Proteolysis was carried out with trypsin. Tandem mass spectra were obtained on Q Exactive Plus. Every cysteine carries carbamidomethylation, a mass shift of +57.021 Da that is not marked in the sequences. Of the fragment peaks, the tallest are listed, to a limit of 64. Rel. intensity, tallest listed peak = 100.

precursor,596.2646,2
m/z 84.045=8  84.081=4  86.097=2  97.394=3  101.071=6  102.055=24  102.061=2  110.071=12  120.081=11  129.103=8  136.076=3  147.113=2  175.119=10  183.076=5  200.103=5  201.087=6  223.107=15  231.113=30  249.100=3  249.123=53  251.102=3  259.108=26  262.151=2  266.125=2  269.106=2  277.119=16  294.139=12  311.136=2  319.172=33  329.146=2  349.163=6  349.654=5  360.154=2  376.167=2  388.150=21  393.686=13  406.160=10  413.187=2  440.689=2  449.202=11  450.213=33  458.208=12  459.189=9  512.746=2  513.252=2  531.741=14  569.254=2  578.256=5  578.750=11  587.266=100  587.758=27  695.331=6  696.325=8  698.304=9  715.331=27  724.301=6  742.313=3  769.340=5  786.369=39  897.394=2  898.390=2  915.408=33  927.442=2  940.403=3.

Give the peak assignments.
84.045 -> imm. E-H2O; 101.071 -> imm. Q; 102.055 -> a1; 110.071 -> imm. H; 120.081 -> imm. F; 175.119 -> y1; 183.076 -> internal EA-H2O; 200.103 -> internal AQ; 201.087 -> internal EA; 249.123 -> a2; 259.108 -> b2-H2O; 262.151 -> y2; 266.125 -> internal QH; 269.106 -> internal HM; 277.119 -> b2; 294.139 -> y5 2+; 311.136 -> internal EAQ-H2O; 319.172 -> y3; 329.146 -> internal EAQ; 349.163 -> y6-H2O 2+; 349.654 -> y6-NH3 2+; 388.150 -> b3-H2O; 393.686 -> y7 2+; 406.160 -> b3; 449.202 -> y8-H2O 2+; 450.213 -> y4; 458.208 -> y8 2+; 459.189 -> b4-H2O; 531.741 -> y9 2+; 587.266 -> y5; 698.304 -> y6-NH3; 715.331 -> y6; 724.301 -> b6-H2O; 742.313 -> b6; 769.340 -> y7-NH3; 786.369 -> y7; 897.394 -> y8-H2O; 898.390 -> y8-NH3; 915.408 -> y8

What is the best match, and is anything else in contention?
- EFEAQHMGSR (very high, 99%)